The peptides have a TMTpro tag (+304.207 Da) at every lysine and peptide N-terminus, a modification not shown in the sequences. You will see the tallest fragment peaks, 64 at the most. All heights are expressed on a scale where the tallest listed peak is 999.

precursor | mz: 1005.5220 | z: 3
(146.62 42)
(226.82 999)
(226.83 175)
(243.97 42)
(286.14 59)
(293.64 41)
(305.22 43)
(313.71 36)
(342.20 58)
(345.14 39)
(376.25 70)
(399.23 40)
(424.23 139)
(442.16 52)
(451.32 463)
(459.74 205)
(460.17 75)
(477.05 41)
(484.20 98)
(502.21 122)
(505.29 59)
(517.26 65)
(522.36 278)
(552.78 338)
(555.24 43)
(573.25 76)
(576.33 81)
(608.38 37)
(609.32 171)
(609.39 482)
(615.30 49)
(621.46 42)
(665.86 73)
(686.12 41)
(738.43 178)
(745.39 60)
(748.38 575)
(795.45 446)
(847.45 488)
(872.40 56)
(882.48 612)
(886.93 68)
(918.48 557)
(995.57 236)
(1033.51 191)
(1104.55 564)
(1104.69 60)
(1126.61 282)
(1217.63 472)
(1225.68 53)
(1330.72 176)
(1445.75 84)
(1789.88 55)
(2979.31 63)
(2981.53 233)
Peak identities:
mz,ion
451.32,y1
522.36,y2
609.39,y3
738.43,y4
795.45,y5
882.48,y6
995.57,y7
1126.61,y8
1225.68,y9
376.25,b1
505.29,b2
576.33,b3
748.38,b5
847.45,b6
918.48,b7
1033.51,b8
1104.55,b9
1217.63,b10
1330.72,b11
1445.75,b12
1789.88,b16
286.14,internal-DVA
342.20,internal-ILD
345.14,internal-GTDA
399.23,internal-ILDG
305.22,whole tag
Putative IDs:
- AEAGDVAN[Deamidated]AILDGTDAVMLSGESAK - almost certain, 99%
Mods: deamidation on N8
Elemental formula: C115[13C]14H214N28[15N]4O47S
Mass error: +1.0 ppm
Cleavages seen: 20 of 24
Residues whose order the peaks leave open: G4-D5, G13-A16

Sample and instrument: Enzymatic digestion was performed using trypsin. Data were collected on Orbitrap Fusion Lumos.